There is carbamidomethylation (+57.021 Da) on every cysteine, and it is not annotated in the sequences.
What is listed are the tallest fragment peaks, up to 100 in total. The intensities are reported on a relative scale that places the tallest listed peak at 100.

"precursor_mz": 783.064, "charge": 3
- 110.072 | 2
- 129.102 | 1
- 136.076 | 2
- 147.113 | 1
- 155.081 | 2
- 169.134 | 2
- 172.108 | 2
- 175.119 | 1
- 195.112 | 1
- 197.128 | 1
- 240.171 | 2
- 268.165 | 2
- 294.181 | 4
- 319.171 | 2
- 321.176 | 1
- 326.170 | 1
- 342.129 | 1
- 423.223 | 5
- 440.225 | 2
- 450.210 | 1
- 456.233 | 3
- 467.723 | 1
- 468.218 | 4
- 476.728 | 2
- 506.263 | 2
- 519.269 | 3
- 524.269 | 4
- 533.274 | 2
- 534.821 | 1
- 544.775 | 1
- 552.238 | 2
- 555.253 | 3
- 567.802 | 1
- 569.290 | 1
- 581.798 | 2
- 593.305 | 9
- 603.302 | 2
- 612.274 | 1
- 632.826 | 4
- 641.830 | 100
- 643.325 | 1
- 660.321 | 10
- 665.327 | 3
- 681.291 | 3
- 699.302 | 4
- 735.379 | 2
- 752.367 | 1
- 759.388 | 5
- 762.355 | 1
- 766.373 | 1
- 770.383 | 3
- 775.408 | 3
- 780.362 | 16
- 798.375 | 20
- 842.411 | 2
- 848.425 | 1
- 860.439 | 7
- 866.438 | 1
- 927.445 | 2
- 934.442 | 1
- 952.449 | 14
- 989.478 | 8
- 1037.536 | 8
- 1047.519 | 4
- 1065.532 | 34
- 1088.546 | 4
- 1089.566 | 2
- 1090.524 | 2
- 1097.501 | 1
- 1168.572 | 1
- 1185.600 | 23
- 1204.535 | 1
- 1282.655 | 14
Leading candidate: SGSVHSGSVPGLPPVETVGFHGSR
Est. probability: 99%
Molecular formula: C102H159N31O33
Explained intensity: 90%
Cleavages seen: 17 of 23
Protein's organism: Homo sapiens
Assignments: {"110.072": "imm(H)", "155.081": "int. PG", "169.134": "int. VP-CO", "175.119": "y1", "195.112": "int. PP", "197.128": "int. VP", "268.165": "int. PGL", "294.181": "int. PPV", "319.171": "y3", "326.170": "int. PVE", "423.223": "int. PPVE", "440.225": "a5", "450.210": "b5-H2O", "456.233": "y4", "467.723": "b11-H2O^2+", "468.218": "b5", "476.728": "b11^2+", "524.269": "b12-H2O^2+", "533.274": "b12^2+", "544.775": "y10^2+", "555.253": "b6", "581.798": "b13^2+", "593.305": "y11^2+", "603.302": "y5", "612.274": "b7", "632.826": "y12-H2O^2+", "641.830": "y12^2+", "660.321": "y6", "681.291": "b8-H2O", "699.302": "b8", "735.379": "b16-H2O^2+", "759.388": "y7", "770.383": "a9", "775.408": "y15^2+", "780.362": "b9-H2O", "798.375": "b9", "860.439": "y8", "934.442": "b11-H2O", "952.449": "b11", "989.478": "y9", "1037.536": "a12", "1047.519": "b12-H2O", "1065.532": "b12", "1088.546": "y10", "1168.572": "y11-NH3", "1185.600": "y11", "1282.655": "y12"}

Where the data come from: Organism of origin: Homo sapiens. The spectra were recorded with HCD fragmentation.